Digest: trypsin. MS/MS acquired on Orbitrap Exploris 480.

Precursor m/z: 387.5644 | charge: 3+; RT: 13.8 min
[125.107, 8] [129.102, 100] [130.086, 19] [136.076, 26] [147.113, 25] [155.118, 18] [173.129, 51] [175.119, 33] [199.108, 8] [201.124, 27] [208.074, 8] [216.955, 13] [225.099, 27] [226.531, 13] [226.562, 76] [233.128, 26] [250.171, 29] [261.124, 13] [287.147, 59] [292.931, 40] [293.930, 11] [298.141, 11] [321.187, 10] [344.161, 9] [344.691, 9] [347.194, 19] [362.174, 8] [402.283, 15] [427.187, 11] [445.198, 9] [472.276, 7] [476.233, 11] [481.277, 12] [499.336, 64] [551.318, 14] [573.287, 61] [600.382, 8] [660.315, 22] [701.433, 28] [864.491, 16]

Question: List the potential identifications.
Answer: KAPYTTPVKR, probability 99%

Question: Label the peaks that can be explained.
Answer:
136.076,imm. Y
175.119,y1
250.171,y4²⁺
321.187,y8³⁺
344.161,int. PYT-H2O
362.174,int. PYT
402.283,y3
472.276,y8-H2O²⁺
481.277,y8²⁺
499.336,y4
600.382,y5
701.433,y6
864.491,y7